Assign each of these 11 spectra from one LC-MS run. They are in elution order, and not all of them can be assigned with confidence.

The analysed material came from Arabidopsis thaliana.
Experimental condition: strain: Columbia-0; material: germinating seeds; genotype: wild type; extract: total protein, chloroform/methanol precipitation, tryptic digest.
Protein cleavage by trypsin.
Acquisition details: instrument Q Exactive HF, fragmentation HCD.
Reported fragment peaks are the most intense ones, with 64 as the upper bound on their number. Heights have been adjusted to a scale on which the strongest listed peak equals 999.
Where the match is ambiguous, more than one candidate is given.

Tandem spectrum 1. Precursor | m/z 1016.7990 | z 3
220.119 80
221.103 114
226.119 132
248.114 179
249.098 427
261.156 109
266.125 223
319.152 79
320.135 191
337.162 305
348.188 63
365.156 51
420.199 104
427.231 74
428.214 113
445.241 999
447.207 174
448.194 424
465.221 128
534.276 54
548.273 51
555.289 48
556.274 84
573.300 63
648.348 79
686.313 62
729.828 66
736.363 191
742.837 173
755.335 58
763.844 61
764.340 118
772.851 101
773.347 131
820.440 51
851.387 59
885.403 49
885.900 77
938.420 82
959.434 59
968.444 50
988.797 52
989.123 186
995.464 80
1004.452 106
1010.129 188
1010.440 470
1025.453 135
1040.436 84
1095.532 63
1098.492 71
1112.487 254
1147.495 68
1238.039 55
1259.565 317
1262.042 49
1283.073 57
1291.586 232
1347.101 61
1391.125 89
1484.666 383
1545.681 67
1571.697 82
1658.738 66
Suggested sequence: QHAQPGKEHVM(+15.99)ESSPQFSSSDYQPSNK with an M+2 precursor
Confidence: 0.98
Calculated monoisotopic mass: 3045.3523 Da; Cleavages seen: 16 of 26; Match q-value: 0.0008
Peak labels:
y2 261.156
y3 348.188
y4 445.241
y5 573.300
y6 736.363
y7 851.387
y8 938.420
y9 1025.453
y10 1112.487
y11 1259.565
y13 1484.666
y13 2+ 742.837
y14 1571.697
y15 1658.738
y23 2+ 1291.586
y25 2+ 1391.125
b2 266.125
b3 337.162
b4 465.221
b20 2+ 1098.492
y4-H2O 427.231
y4-NH3 428.214
y5-H2O 555.289
y5-NH3 556.274
y23-NH3 2+ 1283.073
y24-NH3 2+ 1347.101
b2-H2O 248.114
b2-NH3 249.098
b3-H2O 319.152
b3-NH3 320.135
b4-H2O 447.207
b4-NH3 448.194
b10-NH3 1095.532
b10-NH3 2+ 548.273
b12-NH3 2+ 686.313
b13-NH3 2+ 729.828
b14-NH3 1545.681
b14-H2O 2+ 772.851
b14-NH3 2+ 773.347
b16-H2O 2+ 885.403
b16-NH3 2+ 885.900
b17-NH3 2+ 959.434
b21-NH3 2+ 1147.495
prec-H2O 3+ 1010.129
int(QP) 226.119
int(PGKEHV) 648.348

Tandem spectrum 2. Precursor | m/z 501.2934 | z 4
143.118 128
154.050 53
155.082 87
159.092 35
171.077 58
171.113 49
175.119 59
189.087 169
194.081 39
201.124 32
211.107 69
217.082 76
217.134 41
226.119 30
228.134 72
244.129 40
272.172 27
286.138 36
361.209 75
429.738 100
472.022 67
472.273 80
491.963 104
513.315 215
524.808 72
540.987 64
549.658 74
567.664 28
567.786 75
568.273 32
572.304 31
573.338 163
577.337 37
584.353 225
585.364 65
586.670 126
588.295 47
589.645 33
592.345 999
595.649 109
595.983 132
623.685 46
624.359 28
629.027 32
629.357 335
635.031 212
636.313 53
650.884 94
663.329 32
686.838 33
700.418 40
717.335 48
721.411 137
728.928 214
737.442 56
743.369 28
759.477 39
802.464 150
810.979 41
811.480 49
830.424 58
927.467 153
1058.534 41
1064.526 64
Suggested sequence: VQGPFGVIRPPLRGQRPQ
Confidence: 0.90
Calculated monoisotopic mass: 2001.1384 Da; Mass error: +3.0 ppm; Cleavages seen: 7 of 17; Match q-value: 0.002
Peak labels:
y2 244.129
y9 2+ 524.808
y13 2+ 737.442
y13 3+ 491.963
y14 2+ 810.979
y14 3+ 540.987
y15 3+ 573.338
y16 3+ 592.345
y17 3+ 635.031
b2 228.134
y2-H2O 226.119
y11-NH3 2+ 650.884
y14-NH3 2+ 802.464
b2-NH3 211.107
b13-H2O 2+ 700.418
b14-H2O 2+ 728.928
int(GP) 155.082
y14 2+ isotope 811.480

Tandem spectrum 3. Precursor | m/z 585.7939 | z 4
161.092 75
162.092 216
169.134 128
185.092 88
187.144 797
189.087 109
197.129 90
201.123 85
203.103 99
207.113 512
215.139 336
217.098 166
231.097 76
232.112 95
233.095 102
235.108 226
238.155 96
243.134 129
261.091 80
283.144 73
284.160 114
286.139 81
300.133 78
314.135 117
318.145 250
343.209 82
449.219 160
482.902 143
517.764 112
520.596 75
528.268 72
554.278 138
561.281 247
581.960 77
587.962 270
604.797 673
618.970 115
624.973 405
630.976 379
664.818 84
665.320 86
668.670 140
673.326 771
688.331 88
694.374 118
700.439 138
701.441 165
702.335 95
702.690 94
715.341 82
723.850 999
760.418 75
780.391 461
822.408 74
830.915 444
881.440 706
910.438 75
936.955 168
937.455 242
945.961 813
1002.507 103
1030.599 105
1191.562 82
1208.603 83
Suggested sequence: FSTIETTLTHSSPMSYGRPRA with an M+1 precursor
Confidence: 0.99
Calculated monoisotopic mass: 2338.1376 Da; Cleavages seen: 12 of 20; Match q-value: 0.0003; Organism: Arabidopsis thaliana
Peak labels:
y3 343.209
y9 2+ 517.764
y10 2+ 561.281
y11 2+ 604.797
y12 2+ 673.326
y12 3+ 449.219
y13 2+ 723.850
y13 3+ 482.902
y14 3+ 520.596
y15 2+ 830.915
y15 3+ 554.278
y16 2+ 881.440
y16 3+ 587.962
y17 2+ 945.961
y17 3+ 630.976
y18 2+ 1002.507
y18 3+ 668.670
b2 235.108
y11-NH3 1191.562
y12-NH3 2+ 664.818
y13-NH3 2+ 715.341
y15-NH3 2+ 822.408
y17-H2O 2+ 936.955
b2-H2O 217.098
b3-H2O 318.145
a2 207.113
prec 3+ 780.391
int(ST-CO) 161.092
int(SP) 185.092
int(TI-CO) 187.144
int(ST) 189.087
int(TI-H2O) 197.129
int(TT) 203.103
int(TI) 215.139
int(ET) 231.097
int(IE) 243.134
y12-NH3 2+ isotope 665.320
y17-H2O 2+ isotope 937.455

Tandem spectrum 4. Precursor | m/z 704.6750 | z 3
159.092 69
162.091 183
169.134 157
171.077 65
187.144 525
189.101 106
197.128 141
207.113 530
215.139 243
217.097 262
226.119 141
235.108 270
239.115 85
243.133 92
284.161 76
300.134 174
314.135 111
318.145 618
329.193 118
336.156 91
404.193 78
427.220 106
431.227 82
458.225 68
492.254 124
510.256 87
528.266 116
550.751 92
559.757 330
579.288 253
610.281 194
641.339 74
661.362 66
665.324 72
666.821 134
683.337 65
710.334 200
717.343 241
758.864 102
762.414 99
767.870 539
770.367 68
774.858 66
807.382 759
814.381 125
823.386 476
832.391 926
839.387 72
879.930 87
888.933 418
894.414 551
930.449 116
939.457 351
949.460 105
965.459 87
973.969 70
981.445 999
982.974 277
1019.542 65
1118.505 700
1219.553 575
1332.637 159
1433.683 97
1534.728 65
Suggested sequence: FSTIETTLTHSSPMSYGRP
Confidence: 0.99
Calculated monoisotopic mass: 2110.9994 Da; Mass error: +1.8 ppm; Cleavages seen: 16 of 18; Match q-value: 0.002; Organism: Arabidopsis thaliana
Peak labels:
y3 329.193
y4 492.254
y5 579.288
y6 710.334
y7 807.382
y7 2+ 404.193
y8 894.414
y9 981.445
y10 1118.505
y10 2+ 559.757
y11 1219.553
y11 2+ 610.281
y12 1332.637
y12 2+ 666.821
y13 1433.683
y13 2+ 717.343
y14 1534.728
y14 2+ 767.870
y15 2+ 832.391
y16 2+ 888.933
y17 2+ 939.457
y18 2+ 982.974
b2 235.108
b3 336.156
y10-H2O 2+ 550.751
y14-H2O 2+ 758.864
y15-H2O 2+ 823.386
y16-H2O 2+ 879.930
y17-H2O 2+ 930.449
y18-H2O 2+ 973.969
b2-H2O 217.097
b3-H2O 318.145
b4-H2O 431.227
a2 207.113
int(TI-CO) 187.144
int(TI-H2O) 197.128
int(TI) 215.139
int(TH) 239.115
int(IE) 243.133

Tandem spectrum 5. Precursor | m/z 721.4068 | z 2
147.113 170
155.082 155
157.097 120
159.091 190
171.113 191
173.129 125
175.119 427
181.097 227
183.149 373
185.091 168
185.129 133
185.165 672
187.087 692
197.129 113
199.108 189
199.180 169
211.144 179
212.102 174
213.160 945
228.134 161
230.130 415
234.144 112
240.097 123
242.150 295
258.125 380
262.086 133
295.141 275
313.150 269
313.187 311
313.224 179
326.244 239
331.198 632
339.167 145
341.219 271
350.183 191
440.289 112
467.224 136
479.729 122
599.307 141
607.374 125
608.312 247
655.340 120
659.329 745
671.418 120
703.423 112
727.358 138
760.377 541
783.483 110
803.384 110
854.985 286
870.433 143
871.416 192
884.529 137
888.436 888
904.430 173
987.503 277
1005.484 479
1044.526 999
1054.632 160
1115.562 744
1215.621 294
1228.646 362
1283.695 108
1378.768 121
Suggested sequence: LVIAGVQTPNC(+57.02)IR with an M+1 precursor
Confidence: 0.99
Calculated monoisotopic mass: 1439.7919 Da; Cleavages seen: 8 of 12; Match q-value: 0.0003
Peak labels:
y1 175.119
y5 659.329
y6 760.377
y7 888.436
y8 987.503
y9 1044.526
y10 1115.562
y11 1228.646
b2 213.160
b3 326.244
y7-H2O 870.433
y7-NH3 871.416
a2 185.165
int(GV) 157.097
int(TP-CO) 171.113
int(TP-H2O) 181.097
int(IA) 185.129
int(TP) 199.108
int(PN) 212.102
int(VQ) 228.134
int(IAG) 242.150
int(TPN-H2O) 295.141
int(TPN) 313.150
int(VIAG) 341.219

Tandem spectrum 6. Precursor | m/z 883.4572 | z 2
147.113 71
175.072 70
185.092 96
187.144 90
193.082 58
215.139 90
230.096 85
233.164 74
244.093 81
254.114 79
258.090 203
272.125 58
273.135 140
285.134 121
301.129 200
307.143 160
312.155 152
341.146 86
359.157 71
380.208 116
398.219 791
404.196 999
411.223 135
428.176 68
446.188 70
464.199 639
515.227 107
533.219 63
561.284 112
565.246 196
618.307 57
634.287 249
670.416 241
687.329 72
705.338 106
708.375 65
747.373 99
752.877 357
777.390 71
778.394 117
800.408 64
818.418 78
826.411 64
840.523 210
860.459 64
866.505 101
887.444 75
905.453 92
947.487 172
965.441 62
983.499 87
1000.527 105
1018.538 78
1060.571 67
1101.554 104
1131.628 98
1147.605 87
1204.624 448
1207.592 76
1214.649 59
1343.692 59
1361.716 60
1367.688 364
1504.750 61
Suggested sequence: IFHYGSISLITEPC(+57.02)K with an M+1 precursor
Confidence: 0.99
Calculated monoisotopic mass: 1763.8916 Da; Cleavages seen: 13 of 14; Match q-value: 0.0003
Peak labels:
y1 147.113
y2 307.143
y3 404.196
y5 634.287
y6 747.373
y7 860.459
y8 947.487
y9 1060.571
y10 1147.605
y11 1204.624
y12 1367.688
y13 1504.750
y13 2+ 752.877
y14 2+ 826.411
b3 398.219
b4 561.284
b5 618.307
b6 705.338
b7 818.418
b8 905.453
b9 1018.538
b10 1131.628
b12 1361.716
y4-H2O 515.227
b3-H2O 380.208
b6-H2O 687.329
b7-H2O 800.408
b8-H2O 887.444
b9-H2O 1000.527
b11-H2O 1214.649
b12-H2O 1343.692
a2 233.164
int(IT-CO) 187.144
int(IT) 215.139
int(PC(+57.02)-CO) 230.096
int(PC(+57.02)) 258.090
int(HY-CO) 273.135
int(FH) 285.134
int(HY) 301.129

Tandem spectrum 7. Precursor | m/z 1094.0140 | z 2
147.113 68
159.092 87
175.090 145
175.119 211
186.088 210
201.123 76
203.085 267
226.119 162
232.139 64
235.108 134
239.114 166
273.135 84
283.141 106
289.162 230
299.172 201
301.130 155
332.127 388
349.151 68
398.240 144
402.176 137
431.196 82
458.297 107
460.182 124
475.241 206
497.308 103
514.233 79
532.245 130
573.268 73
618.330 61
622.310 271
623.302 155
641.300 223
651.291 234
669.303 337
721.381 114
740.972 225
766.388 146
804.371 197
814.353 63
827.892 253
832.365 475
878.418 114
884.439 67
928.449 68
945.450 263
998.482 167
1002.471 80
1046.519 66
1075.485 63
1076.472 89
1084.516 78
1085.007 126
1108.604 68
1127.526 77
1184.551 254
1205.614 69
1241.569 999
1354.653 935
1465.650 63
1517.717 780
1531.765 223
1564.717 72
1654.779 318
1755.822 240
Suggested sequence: AMEVTHYLGGENYVFWGGR with an M+1 precursor
Confidence: 0.99
Calculated monoisotopic mass: 2185.0051 Da; Cleavages seen: 17 of 18; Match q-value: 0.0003
Peak labels:
y1 175.119
y2 232.139
y3 289.162
y4 475.241
y5 622.310
y6 721.381
y7 884.439
y8 998.482
y9 1127.526
y10 1184.551
y11 1241.569
y12 1354.653
y13 1517.717
y14 1654.779
y14 2+ 827.892
y15 1755.822
y15 2+ 878.418
b2 203.085
b3 332.127
b4 431.196
b5 532.245
b6 669.303
b7 832.365
b8 945.450
b9 1002.471
b13 1465.650
b14 1564.717
b5-H2O 514.233
b6-H2O 651.291
b7-H2O 814.353
a2 175.090
a7 804.371
int(VT) 201.123
int(TH) 239.114
int(HY-CO) 273.135
int(HY) 301.130
int(THY) 402.176
imm(W) 159.092

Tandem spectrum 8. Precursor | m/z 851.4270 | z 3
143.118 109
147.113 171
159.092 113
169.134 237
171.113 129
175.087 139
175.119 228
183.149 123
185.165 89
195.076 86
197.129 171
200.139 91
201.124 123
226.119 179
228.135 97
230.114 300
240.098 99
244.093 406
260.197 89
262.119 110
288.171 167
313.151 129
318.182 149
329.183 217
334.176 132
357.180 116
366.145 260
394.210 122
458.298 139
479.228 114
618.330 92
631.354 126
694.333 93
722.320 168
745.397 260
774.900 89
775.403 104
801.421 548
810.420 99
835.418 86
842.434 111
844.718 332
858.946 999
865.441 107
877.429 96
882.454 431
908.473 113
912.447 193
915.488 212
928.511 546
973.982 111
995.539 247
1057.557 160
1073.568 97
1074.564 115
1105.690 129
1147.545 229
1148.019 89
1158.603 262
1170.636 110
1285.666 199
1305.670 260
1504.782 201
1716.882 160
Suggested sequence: TQFNIMSGTSMSC(+57.02)PHISGLAGLLK with an M+2 precursor
Confidence: 0.65
Also possible: something unlisted [0.35]
Peak labels:
y1 147.113
y2 260.197
y11 1105.690
y19 2+ 973.982
b2 230.114

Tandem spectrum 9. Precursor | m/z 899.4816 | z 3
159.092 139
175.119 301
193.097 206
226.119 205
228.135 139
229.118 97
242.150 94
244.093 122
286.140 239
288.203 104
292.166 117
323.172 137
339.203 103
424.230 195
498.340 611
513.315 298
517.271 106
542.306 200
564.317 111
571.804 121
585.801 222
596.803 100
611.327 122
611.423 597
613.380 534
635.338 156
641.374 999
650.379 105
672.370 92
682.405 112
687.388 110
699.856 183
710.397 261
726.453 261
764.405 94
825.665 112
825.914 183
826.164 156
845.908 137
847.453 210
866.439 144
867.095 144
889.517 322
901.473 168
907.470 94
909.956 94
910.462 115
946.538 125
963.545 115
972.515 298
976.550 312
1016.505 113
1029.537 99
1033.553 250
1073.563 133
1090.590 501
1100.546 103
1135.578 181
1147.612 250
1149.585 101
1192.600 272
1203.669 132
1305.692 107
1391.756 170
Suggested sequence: ADVYK(+57.02)PQLGYISTLNSYDLPILR
Confidence: 0.40
Also possible: (+57.02)-ADVYKPQLGYISTLNSYDLPILR [0.25]; AD(+57.02)VYKPQLGYISTLNSYDLPILR [0.05]; something unlisted [0.30]
The site of the modification is ambiguous.
Peak labels for the leading candidate:
y1 175.119
y2 288.203
y4 498.340
y5 611.423
y6 726.453
y7 889.517
y8 976.550
y9 1090.590
y10 1203.669
y12 1391.756
b3 286.140
b8 972.515
b9 1029.537
b10 1192.600
b10 2+ 596.803
b11 1305.692
y9-NH3 1073.563
int(PQL) 339.203
int(PQLGYI) 672.370

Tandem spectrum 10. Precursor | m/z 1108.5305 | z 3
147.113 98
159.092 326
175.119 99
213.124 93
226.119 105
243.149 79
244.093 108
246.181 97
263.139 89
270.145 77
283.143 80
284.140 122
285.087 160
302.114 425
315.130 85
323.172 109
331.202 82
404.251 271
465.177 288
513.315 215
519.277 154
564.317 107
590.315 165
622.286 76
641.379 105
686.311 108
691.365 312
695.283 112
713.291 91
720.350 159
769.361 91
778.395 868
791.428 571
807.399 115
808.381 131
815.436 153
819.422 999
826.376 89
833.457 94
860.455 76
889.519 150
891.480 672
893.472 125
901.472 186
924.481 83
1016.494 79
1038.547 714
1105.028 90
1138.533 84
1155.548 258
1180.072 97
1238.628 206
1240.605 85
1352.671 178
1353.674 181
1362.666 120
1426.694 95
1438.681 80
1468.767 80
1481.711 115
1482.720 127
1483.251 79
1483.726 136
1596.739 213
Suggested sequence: WDYFTINKSPWSSLDENEAFLSTADSAVK with an M+2 precursor
Confidence: 0.99
Calculated monoisotopic mass: 3320.5514 Da; Cleavages seen: 19 of 28; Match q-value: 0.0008
Peak labels:
y1 147.113
y2 246.181
y4 404.251
y5 519.277
y6 590.315
y7 691.365
y8 778.395
y9 891.480
y10 1038.547
y12 1238.628
y13 1352.671
y14 1481.711
y15 1596.739
b2 302.114
b3 465.177
b5 713.291
b6 826.376
b9 1155.548
b11 1438.681
b5-H2O 695.283
int(EN) 244.093
int(PW) 284.140
int(NEA) 315.130
int(PWSSLD) 686.311
imm(W) 159.092
y13 isotope 1353.674
y14 isotope 1482.720
y14 2nd isotope 1483.726

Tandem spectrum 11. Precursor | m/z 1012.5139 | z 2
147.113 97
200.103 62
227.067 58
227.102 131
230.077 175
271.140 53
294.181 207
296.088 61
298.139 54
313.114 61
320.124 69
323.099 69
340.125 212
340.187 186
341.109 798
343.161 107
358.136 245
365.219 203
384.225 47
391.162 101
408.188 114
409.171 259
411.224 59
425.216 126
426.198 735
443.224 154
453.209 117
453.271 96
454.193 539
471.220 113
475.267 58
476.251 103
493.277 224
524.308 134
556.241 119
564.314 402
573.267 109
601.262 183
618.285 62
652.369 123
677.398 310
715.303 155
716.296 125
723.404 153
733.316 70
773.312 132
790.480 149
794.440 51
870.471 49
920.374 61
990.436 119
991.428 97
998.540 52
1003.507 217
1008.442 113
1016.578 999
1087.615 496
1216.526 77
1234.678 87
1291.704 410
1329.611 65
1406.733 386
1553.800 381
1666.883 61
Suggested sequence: QN(+0.98)NIFN(+0.98)GFAPEILAQAFK
Confidence: 0.95
Calculated monoisotopic mass: 2023.0051 Da; Mass error: +4.0 ppm; Cleavages seen: 14 of 17; Organism: Arabidopsis thaliana
Peak labels:
y1 147.113
y2 294.181
y3 365.219
y4 493.277
y5 564.314
y6 677.398
y7 790.480
y9 1016.578
y10 1087.615
y11 1234.678
y12 1291.704
y13 1406.733
y14 1553.800
y15 1666.883
b3 358.136
b4 471.220
b5 618.285
b6 733.316
b9 1008.442
y4-H2O 475.267
y4-NH3 476.251
b2-NH3 227.067
b3-H2O 340.125
b3-NH3 341.109
b4-H2O 453.209
b4-NH3 454.193
b5-NH3 601.262
b6-H2O 715.303
b7-NH3 773.312
b8-NH3 920.374
b9-H2O 990.436
b11-H2O 1216.526
b12-H2O 1329.611
a4 443.224
prec-H2O 2+ 1003.507
int(AQ) 200.103
int(PE) 227.102
int(N(+0.98)N) 230.077
int(AQA) 271.140
int(APE) 298.139
int(FN(+0.98)G) 320.124
int(PEI) 340.187
int(N(+0.98)NI) 343.161
int(LAQA) 384.225
int(N(+0.98)GFA) 391.162
int(APEI) 411.224
int(PEIL) 453.271
int(PEILA) 524.308
int(PEILAQ) 652.369